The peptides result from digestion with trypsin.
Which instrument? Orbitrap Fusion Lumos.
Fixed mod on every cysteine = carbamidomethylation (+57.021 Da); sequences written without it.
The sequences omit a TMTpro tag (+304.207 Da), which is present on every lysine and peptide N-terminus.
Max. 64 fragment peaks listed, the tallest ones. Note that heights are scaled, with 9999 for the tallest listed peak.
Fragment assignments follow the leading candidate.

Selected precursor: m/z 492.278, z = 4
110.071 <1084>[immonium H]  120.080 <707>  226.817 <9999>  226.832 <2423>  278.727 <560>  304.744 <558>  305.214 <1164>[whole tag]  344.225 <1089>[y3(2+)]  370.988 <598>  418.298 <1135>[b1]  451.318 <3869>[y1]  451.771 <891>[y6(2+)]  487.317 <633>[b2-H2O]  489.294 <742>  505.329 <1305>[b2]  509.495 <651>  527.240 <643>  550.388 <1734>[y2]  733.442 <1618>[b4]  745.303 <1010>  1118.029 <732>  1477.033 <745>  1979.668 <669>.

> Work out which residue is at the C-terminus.
Lysine (K)

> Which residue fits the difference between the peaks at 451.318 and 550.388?
gap=99.070; residue=valine (V); residue mass=99.068

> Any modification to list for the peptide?
No modifications to list.

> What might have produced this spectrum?
  ISLDEAMASGHVK (almost certain)

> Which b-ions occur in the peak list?
b1, b2 and b4.

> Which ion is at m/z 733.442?
The m/z 733.442 peak is b4, meaning the first 4 residues (ISLD), charge 1+.

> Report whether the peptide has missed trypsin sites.
There are none.

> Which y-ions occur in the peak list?
y1, y2, y3 and y6.